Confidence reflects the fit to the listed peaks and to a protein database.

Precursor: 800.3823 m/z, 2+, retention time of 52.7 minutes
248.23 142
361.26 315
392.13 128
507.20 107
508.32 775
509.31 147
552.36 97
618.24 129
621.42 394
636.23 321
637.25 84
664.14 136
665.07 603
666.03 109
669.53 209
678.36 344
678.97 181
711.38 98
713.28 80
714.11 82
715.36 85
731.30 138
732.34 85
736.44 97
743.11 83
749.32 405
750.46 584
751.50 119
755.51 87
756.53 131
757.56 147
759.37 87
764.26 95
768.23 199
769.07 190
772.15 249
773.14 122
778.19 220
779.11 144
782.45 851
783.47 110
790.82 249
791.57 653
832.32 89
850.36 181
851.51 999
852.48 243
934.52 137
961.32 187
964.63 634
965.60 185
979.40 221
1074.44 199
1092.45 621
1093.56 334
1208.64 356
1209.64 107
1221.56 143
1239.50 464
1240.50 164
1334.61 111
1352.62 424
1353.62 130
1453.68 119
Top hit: DEM[Oxidation]DELTELFITK 0.99
Monoisotopic mass: 1598.7386 Da
Share of listed intensity explained: 69%
Cleavages seen: 12 of 12
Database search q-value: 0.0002
Residues whose order the peaks leave open: none
Assignments:
248.23  y(2)
361.26  y(3)
508.32  y(4)
621.42  y(5)
750.46  y(6)
851.51  y(7)
964.63  y(8)
1208.64  y(10)
678.36  y(11) 2+
743.11  y(12) 2+
392.13  b(3)
507.20  b(4)
636.23  b(5)
749.32  b(6)
850.36  b(7)
979.40  b(8)
1092.45  b(9)
1239.50  b(10)
1352.62  b(11)
1453.68  b(12)
669.53  y(11)-H2O 2+
618.24  b(5)-H2O
731.30  b(6)-H2O
832.32  b(7)-H2O
961.32  b(8)-H2O
1074.44  b(9)-H2O
1221.56  b(10)-H2O
1334.61  b(11)-H2O
791.57  precursor-H2O 2+
509.31  y(4) 13C
637.25  b(5) 13C
732.34  b(6)-H2O 13C
751.50  y(6) 13C
852.48  y(7) 13C
965.60  y(8) 13C
1209.64  y(10) 13C
1240.50  b(10) 13C
1353.62  b(11) 13C

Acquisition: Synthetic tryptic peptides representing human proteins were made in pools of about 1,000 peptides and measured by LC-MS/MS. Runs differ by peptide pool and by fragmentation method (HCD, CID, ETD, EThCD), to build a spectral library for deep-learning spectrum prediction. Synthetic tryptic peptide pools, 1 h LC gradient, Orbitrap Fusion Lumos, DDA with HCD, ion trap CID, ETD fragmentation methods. Recorded for this sample: run type: standard; material: synthetic tryptic peptide pool. Precursors were fragmented using CID. MS2 resolution: low (0.5 m/z tolerance). Source: synthetic peptides.